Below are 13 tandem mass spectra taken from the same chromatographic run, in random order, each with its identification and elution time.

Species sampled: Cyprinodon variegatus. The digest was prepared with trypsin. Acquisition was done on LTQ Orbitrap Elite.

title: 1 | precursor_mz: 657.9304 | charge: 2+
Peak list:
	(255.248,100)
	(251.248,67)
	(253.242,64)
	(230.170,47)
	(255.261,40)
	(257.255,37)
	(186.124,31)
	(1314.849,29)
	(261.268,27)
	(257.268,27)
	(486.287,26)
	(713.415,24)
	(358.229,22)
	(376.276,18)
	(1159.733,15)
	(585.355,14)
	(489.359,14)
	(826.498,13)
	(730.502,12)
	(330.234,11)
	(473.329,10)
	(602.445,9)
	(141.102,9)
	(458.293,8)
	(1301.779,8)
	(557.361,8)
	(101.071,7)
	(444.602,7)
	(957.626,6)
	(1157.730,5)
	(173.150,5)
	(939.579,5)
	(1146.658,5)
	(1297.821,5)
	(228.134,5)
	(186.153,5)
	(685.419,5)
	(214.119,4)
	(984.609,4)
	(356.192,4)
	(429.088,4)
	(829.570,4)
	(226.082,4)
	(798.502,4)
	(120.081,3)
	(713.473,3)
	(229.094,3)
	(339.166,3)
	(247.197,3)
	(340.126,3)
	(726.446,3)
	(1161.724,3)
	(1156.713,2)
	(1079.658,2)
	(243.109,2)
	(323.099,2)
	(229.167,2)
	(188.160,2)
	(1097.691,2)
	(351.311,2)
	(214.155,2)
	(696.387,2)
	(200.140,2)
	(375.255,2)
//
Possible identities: {"[TMT6plex]-QQVQLLK[TMT6plex]": "very strong"}
Marked peaks:
101.071 → immonium Q
230.170 → intact tag
330.234 → a1
356.192 → internal QVQ
358.229 → b1
376.276 → y1
458.293 → a2
486.287 → b2
489.359 → y2
557.361 → a3
585.355 → b3
602.445 → y3
685.419 → a4
696.387 → b4-17
713.415 → b4
713.473 → y4-17
730.502 → y4
798.502 → a5
826.498 → b5
829.570 → y5
939.579 → b6
957.626 → y6
1314.849 → p
RT: 91.6 min

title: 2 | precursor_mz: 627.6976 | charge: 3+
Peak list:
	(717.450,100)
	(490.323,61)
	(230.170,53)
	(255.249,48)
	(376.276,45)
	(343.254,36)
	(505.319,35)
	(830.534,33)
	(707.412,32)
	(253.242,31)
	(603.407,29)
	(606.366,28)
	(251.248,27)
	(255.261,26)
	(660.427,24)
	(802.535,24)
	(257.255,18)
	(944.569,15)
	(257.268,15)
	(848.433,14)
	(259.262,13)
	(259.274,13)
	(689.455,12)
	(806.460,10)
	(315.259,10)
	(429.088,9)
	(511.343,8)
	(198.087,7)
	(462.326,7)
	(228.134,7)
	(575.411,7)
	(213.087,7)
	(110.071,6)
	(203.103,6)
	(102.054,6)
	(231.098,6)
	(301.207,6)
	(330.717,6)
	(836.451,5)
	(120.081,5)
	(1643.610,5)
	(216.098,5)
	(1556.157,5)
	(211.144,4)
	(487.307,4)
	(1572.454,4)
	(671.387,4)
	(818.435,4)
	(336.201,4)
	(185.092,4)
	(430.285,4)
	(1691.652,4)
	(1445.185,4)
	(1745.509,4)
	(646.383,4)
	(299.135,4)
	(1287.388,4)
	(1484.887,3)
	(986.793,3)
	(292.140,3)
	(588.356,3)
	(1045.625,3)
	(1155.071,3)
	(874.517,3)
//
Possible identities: {"[TMT6plex]-LFIGGLNTETTEK[TMT6plex]": "very strong"}
Marked peaks:
102.054 → immonium E
120.081 → immonium F
185.092 → internal TT-18
198.087 → internal NT-18
203.103 → internal TT
213.087 → internal TE-18
216.098 → internal NT
228.134 → internal LN
230.170 → intact tag
231.098 → internal TE
315.259 → a1
343.254 → b1
376.276 → y1
462.326 → a2
487.307 → y2-18
490.323 → b2
505.319 → y2
575.411 → a3
588.356 → y3-18
603.407 → b3
606.366 → y3
660.427 → b4
689.455 → a5
707.412 → y4
717.450 → b5
802.535 → a6
830.534 → b6
836.451 → y5
944.569 → b7
1045.625 → b8
RT: 133.7 min

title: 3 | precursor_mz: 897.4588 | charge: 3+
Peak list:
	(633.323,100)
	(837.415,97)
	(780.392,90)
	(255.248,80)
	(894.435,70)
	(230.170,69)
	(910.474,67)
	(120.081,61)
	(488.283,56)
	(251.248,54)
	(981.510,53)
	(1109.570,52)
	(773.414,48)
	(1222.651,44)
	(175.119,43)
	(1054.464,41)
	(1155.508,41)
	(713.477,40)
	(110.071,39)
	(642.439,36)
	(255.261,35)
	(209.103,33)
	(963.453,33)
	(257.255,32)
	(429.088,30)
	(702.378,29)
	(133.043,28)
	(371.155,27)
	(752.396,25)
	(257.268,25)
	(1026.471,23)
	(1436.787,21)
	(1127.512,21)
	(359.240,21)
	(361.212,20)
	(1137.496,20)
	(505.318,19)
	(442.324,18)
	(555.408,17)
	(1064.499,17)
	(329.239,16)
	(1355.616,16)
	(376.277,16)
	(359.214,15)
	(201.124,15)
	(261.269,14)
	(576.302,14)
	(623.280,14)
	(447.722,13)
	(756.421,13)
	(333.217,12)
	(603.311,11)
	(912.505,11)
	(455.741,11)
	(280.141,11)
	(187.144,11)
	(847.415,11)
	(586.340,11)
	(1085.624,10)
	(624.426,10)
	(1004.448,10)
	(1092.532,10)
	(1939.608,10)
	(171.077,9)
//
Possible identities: {"[TMT6plex]-MTGGGFGGC[Carbamidomethyl]TVTLLQAHAVDEAIR": "very strong"}
Marked peaks:
110.071 → immonium H
120.081 → immonium F
133.043 → immonium C(cam)
175.119 → y1
201.124 → internal TV
209.103 → internal AH
230.170 → intact tag
280.141 → internal AHA
333.217 → a1
359.240 → y3
361.212 → b1
455.741 → y8(2+)
488.283 → y4
576.302 → b4
603.311 → y5
633.323 → b5
702.378 → y6
752.396 → a6
773.414 → y7
780.392 → b6
837.415 → b7
894.435 → b8
910.474 → y8
981.510 → y9
1026.471 → a9
1054.464 → b9
1109.570 → y10
1127.512 → a10
1137.496 → b10-18
1155.508 → b10
1222.651 → y11
1436.787 → y13
RT: 134.3 min

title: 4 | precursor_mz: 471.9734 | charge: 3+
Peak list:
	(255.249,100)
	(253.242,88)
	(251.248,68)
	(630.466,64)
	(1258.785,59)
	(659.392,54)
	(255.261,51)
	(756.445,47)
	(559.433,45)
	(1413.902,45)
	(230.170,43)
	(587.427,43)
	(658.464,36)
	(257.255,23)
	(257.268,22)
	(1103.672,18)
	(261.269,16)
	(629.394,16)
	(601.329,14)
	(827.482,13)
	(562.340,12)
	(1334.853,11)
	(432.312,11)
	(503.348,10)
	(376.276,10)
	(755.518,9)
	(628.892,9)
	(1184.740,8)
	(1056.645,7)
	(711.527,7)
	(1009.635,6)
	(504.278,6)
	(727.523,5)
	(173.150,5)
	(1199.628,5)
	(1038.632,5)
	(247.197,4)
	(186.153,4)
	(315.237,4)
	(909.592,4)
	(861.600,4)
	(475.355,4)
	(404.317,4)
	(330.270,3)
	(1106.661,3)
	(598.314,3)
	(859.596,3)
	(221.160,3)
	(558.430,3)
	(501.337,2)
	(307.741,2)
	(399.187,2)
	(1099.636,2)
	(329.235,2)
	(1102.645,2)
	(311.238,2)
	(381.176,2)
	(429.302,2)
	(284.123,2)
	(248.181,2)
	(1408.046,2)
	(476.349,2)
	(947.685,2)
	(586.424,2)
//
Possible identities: {"[TMT6plex]-K[TMT6plex]APPGEK[TMT6plex]": "very strong"}
Marked peaks:
230.170 → intact tag
284.123 → internal PGE
376.276 → y1
381.176 → internal PPGE
559.433 → a1
562.340 → y3
587.427 → b1
630.466 → a2
658.464 → b2
659.392 → y4
727.523 → a3
755.518 → b3
756.445 → y5
827.482 → y6
909.592 → b5
1038.632 → b6
1413.902 → p
RT: 47.5 min

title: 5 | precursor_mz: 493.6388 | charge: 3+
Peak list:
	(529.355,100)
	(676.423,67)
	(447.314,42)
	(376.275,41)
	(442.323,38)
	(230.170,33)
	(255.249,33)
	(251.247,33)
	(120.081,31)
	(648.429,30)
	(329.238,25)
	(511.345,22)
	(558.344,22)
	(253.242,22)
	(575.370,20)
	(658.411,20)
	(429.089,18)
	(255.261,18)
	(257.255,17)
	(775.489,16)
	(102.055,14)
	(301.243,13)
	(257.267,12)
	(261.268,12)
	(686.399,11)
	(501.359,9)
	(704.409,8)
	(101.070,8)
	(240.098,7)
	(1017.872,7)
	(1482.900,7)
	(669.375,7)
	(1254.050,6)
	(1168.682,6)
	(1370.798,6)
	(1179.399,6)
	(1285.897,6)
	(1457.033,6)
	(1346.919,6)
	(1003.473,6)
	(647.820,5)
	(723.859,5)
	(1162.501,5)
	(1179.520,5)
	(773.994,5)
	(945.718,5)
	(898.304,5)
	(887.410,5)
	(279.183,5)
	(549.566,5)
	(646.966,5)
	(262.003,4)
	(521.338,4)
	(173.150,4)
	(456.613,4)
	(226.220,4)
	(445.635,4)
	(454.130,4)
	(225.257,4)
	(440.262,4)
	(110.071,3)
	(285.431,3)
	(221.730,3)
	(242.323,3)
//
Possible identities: {"[TMT6plex]-VLSFVEQAK[TMT6plex]": "very strong"}
Marked peaks:
101.070 → immonium Q
102.055 → immonium E
120.081 → immonium F
230.170 → intact tag
301.243 → a1
329.238 → b1
376.275 → y1
442.323 → b2
447.314 → y2
501.359 → a3
511.345 → b3-18
529.355 → b3
558.344 → y3-17
575.370 → y3
648.429 → a4
658.411 → b4-18
676.423 → b4
686.399 → y4-18
704.409 → y4
775.489 → b5
RT: 133.0 min

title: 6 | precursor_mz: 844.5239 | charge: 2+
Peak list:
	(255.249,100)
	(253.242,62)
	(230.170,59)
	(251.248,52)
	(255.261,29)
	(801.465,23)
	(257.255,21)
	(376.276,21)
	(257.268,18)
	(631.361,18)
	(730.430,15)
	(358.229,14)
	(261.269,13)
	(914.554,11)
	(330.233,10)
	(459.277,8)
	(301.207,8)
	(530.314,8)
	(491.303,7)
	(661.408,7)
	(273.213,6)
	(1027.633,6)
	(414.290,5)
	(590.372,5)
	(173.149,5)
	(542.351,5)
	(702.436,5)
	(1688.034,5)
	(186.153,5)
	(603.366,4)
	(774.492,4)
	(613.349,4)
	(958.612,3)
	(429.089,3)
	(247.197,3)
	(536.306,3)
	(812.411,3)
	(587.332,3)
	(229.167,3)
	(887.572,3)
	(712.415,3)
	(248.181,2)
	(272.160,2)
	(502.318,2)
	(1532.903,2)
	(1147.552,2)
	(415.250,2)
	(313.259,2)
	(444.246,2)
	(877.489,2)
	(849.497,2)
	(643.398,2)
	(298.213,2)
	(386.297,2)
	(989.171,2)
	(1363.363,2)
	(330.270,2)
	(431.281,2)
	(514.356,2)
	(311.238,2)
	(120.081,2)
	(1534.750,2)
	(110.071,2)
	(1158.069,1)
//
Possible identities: {"[TMT6plex]-QTATVALLAVDK[TMT6plex]": "very strong"}
Marked peaks:
230.170 → intact tag
272.160 → internal ATV
298.213 → internal ALL
330.233 → a1
358.229 → b1
376.276 → y1
431.281 → a2
459.277 → b2
491.303 → y2
502.318 → a3
530.314 → b3
590.372 → y3
603.366 → a4
613.349 → b4-18
631.361 → b4
643.398 → y4-18
661.408 → y4
702.436 → a5
712.415 → b5-18
730.430 → b5
774.492 → y5
801.465 → b6
887.572 → y6
914.554 → b7
958.612 → y7
1027.633 → b8
1688.034 → p
RT: 125.3 min

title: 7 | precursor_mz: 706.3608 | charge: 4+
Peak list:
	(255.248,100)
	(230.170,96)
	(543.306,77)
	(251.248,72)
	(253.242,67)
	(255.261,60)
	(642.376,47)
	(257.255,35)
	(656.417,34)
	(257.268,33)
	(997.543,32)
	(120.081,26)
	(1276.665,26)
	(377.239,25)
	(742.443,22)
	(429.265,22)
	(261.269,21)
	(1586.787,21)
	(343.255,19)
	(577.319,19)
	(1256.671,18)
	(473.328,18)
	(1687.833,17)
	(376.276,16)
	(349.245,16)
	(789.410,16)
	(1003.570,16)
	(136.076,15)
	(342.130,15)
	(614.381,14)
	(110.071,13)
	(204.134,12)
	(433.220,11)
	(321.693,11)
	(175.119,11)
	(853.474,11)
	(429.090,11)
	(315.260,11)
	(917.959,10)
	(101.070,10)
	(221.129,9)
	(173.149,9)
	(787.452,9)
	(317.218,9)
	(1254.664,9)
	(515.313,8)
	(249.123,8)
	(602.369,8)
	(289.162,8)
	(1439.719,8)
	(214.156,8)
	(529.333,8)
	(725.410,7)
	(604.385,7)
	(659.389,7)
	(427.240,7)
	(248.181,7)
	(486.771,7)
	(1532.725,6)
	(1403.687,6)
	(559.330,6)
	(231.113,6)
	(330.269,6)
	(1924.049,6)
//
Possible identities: {"[TMT6plex]-AGANVM[Oxidation]QAFTFYASDDK[TMT6plex]LENR": "very strong"}
Marked peaks:
101.070 → immonium Q
120.081 → immonium F
136.076 → immonium Y
175.119 → y1
230.170 → intact tag
289.162 → y2
429.265 → b3
515.313 → a4
543.306 → b4
614.381 → a5
642.376 → b5
725.410 → b6-64
789.410 → b6
853.474 → b7-64
917.959 → y13(2+)
1003.570 → y6
1276.665 → y9
1439.719 → y10
1586.787 → y11
1687.833 → y12
RT: 128.1 min

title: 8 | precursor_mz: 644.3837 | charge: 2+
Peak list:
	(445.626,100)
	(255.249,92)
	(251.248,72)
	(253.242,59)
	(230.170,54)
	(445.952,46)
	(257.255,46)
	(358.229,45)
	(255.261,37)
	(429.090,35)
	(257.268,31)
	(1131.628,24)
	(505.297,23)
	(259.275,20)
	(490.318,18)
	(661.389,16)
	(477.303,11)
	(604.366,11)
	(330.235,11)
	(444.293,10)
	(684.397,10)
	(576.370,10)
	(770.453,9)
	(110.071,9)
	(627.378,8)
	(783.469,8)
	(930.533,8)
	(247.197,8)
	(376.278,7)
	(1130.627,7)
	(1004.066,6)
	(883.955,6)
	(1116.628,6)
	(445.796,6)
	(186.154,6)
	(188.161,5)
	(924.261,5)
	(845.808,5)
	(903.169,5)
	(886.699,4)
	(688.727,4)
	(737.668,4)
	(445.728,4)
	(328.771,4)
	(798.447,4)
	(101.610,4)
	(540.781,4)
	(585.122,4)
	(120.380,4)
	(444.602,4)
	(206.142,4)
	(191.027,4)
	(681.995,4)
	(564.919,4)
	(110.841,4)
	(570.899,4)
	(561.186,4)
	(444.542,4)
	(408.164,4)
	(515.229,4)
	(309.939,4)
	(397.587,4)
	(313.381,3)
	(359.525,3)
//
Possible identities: {"[TMT6plex]-QFVGHNK[TMT6plex]": "very strong"}
Marked peaks:
110.071 → immonium H
230.170 → intact tag
330.235 → a1
358.229 → b1
376.278 → y1
477.303 → a2
490.318 → y2
505.297 → b2
576.370 → a3
604.366 → b3
627.378 → y3
661.389 → b4
684.397 → y4
770.453 → a5
783.469 → y5
798.447 → b5
930.533 → y6
RT: 47.6 min

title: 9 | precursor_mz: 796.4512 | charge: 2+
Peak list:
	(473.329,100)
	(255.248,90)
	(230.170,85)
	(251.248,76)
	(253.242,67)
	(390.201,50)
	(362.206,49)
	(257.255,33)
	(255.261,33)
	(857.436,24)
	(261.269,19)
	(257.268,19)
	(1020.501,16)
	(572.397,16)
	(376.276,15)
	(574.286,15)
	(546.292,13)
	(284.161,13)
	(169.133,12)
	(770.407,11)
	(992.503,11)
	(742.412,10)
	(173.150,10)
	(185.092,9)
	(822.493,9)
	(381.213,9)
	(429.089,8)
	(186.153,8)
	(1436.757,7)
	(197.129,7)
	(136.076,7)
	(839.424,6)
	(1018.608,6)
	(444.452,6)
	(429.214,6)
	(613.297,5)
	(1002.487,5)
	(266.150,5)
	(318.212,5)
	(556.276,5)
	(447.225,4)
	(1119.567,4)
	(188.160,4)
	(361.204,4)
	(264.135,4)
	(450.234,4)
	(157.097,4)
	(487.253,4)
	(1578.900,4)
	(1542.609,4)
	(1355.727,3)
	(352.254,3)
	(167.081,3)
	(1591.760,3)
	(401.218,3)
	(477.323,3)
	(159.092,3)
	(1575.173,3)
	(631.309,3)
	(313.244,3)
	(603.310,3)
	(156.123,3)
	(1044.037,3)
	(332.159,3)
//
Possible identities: {"[TMT6plex]-C[Carbamidomethyl]PSPVSYVPK[TMT6plex]": "very strong"}
Marked peaks:
136.076 → immonium Y
230.170 → intact tag
266.150 → internal SPV-18
284.161 → internal SPV
362.206 → a1
376.276 → y1
381.213 → internal PSPV
390.201 → b1
447.225 → internal PVSY
473.329 → y2
487.253 → b2
546.292 → a3
556.276 → b3-18
572.397 → y3
574.286 → b3
631.309 → internal PSPVSY
742.412 → a5
770.407 → b5
822.493 → y5
839.424 → b6-18
857.436 → b6
992.503 → a7
1002.487 → b7-18
1018.608 → y7
1020.501 → b7
1119.567 → b8
RT: 97.4 min

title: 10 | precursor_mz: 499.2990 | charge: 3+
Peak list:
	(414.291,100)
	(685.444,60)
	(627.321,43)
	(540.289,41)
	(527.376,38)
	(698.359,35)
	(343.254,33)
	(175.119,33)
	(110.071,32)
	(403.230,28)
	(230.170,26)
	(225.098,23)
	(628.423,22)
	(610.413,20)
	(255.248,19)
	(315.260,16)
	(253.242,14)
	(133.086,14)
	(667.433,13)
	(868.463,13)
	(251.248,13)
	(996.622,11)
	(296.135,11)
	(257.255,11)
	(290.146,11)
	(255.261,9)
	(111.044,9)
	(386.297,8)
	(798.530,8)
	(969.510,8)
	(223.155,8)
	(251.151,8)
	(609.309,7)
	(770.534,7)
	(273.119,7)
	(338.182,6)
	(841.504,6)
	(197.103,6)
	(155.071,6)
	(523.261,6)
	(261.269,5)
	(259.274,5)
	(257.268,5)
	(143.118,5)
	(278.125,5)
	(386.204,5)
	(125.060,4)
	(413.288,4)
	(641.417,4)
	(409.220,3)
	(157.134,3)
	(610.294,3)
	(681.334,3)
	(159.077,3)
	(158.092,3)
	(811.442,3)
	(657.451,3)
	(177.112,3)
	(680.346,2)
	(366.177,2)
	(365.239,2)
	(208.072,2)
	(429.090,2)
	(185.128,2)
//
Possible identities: {"[TMT6plex]-IAITGLASHLDR": "very strong"}
Marked peaks:
110.071 → immonium H
157.134 → internal AI-28
158.092 → y1-17
159.077 → internal TG
175.119 → y1
185.128 → internal AI
197.103 → internal SH-28
223.155 → internal HL-28
225.098 → internal SH
230.170 → intact tag
251.151 → internal HL
273.119 → y2-17
278.125 → internal ASH-18
290.146 → y2
296.135 → internal ASH
315.260 → a1
338.182 → internal SHL
343.254 → b1
366.177 → internal HLD
386.204 → y3-17
386.297 → a2
403.230 → y3
409.220 → internal LASH
414.291 → b2
523.261 → y4-17
527.376 → b3
540.289 → y4
609.309 → y5-18
610.294 → y5-17
610.413 → b4-18
627.321 → y5
628.423 → b4
657.451 → a5
667.433 → b5-18
680.346 → y6-18
681.334 → y6-17
685.444 → b5
698.359 → y6
770.534 → a6
798.530 → b6
811.442 → y7
868.463 → y8
969.510 → y9
RT: 107.5 min

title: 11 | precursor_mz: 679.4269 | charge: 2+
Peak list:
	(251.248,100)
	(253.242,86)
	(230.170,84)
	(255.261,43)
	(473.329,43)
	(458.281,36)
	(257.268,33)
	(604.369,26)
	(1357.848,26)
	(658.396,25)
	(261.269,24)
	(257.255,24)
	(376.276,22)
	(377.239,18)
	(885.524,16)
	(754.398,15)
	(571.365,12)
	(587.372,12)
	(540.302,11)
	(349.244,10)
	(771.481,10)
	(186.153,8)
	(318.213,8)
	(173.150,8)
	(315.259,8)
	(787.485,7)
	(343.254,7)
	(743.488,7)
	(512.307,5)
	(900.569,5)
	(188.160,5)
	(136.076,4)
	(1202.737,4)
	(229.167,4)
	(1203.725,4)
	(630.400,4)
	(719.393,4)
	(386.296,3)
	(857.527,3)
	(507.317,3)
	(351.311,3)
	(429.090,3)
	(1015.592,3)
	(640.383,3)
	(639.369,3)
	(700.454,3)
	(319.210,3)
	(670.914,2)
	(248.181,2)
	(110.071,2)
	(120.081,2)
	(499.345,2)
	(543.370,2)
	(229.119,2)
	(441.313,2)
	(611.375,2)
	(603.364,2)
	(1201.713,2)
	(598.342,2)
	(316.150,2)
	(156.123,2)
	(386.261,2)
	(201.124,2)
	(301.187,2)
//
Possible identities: {"[TMT6plex]-LDLSLNPK[TMT6plex]": "very strong"}
Marked peaks:
230.170 → intact tag
315.259 → a1
316.150 → internal DLS
343.254 → b1
376.276 → y1
458.281 → b2
473.329 → y2
543.370 → a3
571.365 → b3
587.372 → y3
630.400 → a4
640.383 → b4-18
658.396 → b4
670.914 → p-17(2+)
700.454 → y4
743.488 → a5
771.481 → b5
787.485 → y5
857.527 → a6
885.524 → b6
900.569 → y6
1015.592 → y7
1357.848 → p
RT: 122.1 min

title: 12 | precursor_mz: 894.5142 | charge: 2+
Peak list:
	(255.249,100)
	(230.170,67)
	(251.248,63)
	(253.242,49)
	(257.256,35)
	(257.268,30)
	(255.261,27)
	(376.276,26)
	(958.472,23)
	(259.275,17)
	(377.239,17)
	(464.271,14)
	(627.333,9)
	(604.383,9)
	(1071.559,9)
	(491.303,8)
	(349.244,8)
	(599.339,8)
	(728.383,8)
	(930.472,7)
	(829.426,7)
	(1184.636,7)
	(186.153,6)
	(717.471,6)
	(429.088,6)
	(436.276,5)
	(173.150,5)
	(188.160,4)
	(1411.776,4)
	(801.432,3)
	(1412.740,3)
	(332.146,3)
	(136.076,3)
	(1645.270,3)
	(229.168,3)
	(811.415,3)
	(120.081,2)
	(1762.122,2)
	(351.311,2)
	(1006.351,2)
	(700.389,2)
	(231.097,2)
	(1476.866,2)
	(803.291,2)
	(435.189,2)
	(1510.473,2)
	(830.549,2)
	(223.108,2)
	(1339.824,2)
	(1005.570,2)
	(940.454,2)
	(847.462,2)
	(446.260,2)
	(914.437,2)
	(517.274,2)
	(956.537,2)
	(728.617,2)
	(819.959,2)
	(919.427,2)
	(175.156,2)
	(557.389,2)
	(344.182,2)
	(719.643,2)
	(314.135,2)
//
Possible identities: {"[TMT6plex]-FSYTTELLLDK[TMT6plex]": "very strong"}
Marked peaks:
120.081 → immonium F
136.076 → immonium Y
230.170 → intact tag
314.135 → internal TTE-18
332.146 → internal TTE
344.182 → internal TEL
349.244 → a1
376.276 → y1
377.239 → b1
436.276 → a2
446.260 → b2-18
464.271 → b2
491.303 → y2
599.339 → a3
604.383 → y3
627.333 → b3
700.389 → a4
717.471 → y4
728.383 → b4
801.432 → a5
811.415 → b5-18
829.426 → b5
830.549 → y5
930.472 → a6
940.454 → b6-18
958.472 → b6
1071.559 → b7
1184.636 → b8
1411.776 → y10
1412.740 → b10
RT: 155.3 min

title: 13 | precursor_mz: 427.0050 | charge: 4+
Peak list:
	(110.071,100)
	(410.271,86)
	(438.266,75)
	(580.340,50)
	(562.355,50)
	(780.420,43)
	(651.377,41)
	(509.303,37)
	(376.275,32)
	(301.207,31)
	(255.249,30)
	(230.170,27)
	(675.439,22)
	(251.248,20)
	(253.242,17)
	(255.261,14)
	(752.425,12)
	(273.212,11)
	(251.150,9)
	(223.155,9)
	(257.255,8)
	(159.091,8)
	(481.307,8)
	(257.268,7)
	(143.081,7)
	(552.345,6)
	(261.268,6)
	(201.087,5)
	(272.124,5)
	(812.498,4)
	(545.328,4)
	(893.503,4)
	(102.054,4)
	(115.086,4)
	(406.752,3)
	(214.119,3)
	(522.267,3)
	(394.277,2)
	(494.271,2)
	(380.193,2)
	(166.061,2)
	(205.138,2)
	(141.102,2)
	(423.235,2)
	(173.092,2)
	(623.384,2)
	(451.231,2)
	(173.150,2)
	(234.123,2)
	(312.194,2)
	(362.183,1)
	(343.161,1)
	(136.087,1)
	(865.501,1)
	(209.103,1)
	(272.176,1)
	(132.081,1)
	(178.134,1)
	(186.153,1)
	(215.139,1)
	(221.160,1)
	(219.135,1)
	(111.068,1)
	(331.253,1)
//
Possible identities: {"[TMT6plex]-AHAAAELHLWK[TMT6plex]": "very strong"}
Marked peaks:
102.054 → immonium E
110.071 → immonium H
115.086 → internal AA-28
143.081 → internal AA
159.091 → immonium W
173.092 → internal AE-28
201.087 → internal AE
209.103 → internal HA
214.119 → internal AAA
223.155 → internal LH-28
230.170 → intact tag
251.150 → internal LH
272.124 → internal AAE
273.212 → a1
301.207 → b1
343.161 → internal AAAE
362.183 → internal ELH-18
376.275 → y1
380.193 → internal ELH
406.752 → y4(2+)
410.271 → a2
438.266 → b2
451.231 → internal AELH
481.307 → a3
509.303 → b3
545.328 → y2-17
552.345 → a4
562.355 → y2
580.340 → b4
623.384 → a5
651.377 → b5
675.439 → y3
752.425 → a6
780.420 → b6
812.498 → y4
893.503 → b7
RT: 87.1 min